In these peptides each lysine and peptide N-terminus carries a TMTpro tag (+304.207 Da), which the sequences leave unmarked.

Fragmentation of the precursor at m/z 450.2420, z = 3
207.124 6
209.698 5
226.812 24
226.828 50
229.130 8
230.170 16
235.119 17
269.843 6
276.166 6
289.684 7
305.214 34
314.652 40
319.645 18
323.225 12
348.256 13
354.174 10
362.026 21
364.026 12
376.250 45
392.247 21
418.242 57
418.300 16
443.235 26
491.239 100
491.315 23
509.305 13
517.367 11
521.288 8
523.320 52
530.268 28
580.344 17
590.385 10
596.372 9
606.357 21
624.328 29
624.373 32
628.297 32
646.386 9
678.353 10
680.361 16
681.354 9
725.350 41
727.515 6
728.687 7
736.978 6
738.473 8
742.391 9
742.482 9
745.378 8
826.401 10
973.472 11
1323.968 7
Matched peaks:
m/z 491.239: y5
m/z 628.297: y6
m/z 314.652: y6²⁺
m/z 725.350: y7
m/z 826.401: y8
m/z 973.472: y9
m/z 376.250: b1
m/z 523.320: b2
m/z 624.373: b3
m/z 229.130: y2-NH3
m/z 606.357: b3-H2O
m/z 348.256: a1
m/z 596.372: a3
m/z 207.124: internal PH-CO
m/z 235.119: internal PH
m/z 305.214: whole tag
Suggested sequence: AFTPHGGMAR
Confidence: 0.99
Chemical formula: C53[13C]7H94N16[15N]2O15S
Theoretical neutral mass: 1347.7042 Da
Error: -0.0 ppm
Intensity explained: 46%
Bonds covered: 5 of 9
Protein's organism: Bdellovibrio bacteriovorus
Order not fixed by the main ion series: G6-R10

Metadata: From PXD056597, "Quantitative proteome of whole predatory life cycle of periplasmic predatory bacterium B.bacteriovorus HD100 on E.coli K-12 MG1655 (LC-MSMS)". Taxonomy: Bdellovibrio bacteriovorus HD100. Conditions of this sample: strain: HD100 and K-12 MG1655; material: cell pellet; genotype: wild type; medium: Ca/HEPES buffer. The proteins had been digested by trypsin. Instrument for these spectra: Orbitrap Fusion Lumos.